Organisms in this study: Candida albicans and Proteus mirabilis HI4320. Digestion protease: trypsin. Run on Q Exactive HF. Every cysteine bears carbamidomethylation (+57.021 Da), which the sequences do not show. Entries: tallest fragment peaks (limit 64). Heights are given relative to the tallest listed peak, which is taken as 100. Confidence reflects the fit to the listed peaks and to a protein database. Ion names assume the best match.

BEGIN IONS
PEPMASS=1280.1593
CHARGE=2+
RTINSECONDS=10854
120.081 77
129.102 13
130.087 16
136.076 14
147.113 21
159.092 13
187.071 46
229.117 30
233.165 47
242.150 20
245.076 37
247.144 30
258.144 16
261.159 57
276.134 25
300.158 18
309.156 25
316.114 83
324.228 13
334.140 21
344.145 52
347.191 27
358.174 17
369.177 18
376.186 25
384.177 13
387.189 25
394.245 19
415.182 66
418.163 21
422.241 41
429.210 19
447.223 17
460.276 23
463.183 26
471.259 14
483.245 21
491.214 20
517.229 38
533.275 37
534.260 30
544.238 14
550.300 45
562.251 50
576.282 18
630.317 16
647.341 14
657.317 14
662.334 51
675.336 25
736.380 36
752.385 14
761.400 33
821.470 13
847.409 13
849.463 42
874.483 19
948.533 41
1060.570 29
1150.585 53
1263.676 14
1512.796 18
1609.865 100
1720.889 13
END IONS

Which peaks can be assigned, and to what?
1609.87: y_14
316.11: b_3
120.08: immonium F
415.18: b_4
261.16: internal FL
344.15: internal DEV
662.33: y_6
562.25: b_5
233.17: internal FL-CO
187.07: b_2
550.30: internal PPNIQ
422.24: internal PPNI
245.08: internal DE
736.38: internal PPNIQW
761.40: y_7
229.12: internal EV
247.14: internal VF
1060.57: y_9
347.19: y_3
276.13: internal FQ
309.16: internal PPN
675.34: b_6
376.19: internal EVF
387.19: a_4
460.28: y_4
147.11: y_1
242.15: internal IQ
491.21: internal DEVF
874.48: y_8
300.16: internal DIA
1512.80: y_13
358.17: internal EVF-H2O
258.14: y_2-H2O
130.09: y_1-NH3
657.32: b_6-H2O
544.24: b_5-H2O
647.34: a_6
159.09: immonium W
1720.89: y_15-NH3
129.10: y_1-H2O

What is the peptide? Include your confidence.
ADEVFLFQPPNIQWLVSDIAEK
Match confidence: secure, 99%
Could also be: none found

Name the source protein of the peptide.
UDP-N-acetylmuramate--L-alanyl-gamma-D-glutamyl-meso-2,6-diaminoheptandioate ligase (mpl, B4F299, Proteus mirabilis), residues 381 to 402.

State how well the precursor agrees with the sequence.
The error is -0.6 ppm relative to the theoretical m/z of 1280.1601.

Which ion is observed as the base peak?
Ion y_14 is the peak at m/z 1609.865: the last 14 residues (PPNIQWLVSDIAEK), charge 1+.

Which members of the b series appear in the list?
b2, b3, b4, b5 and b6.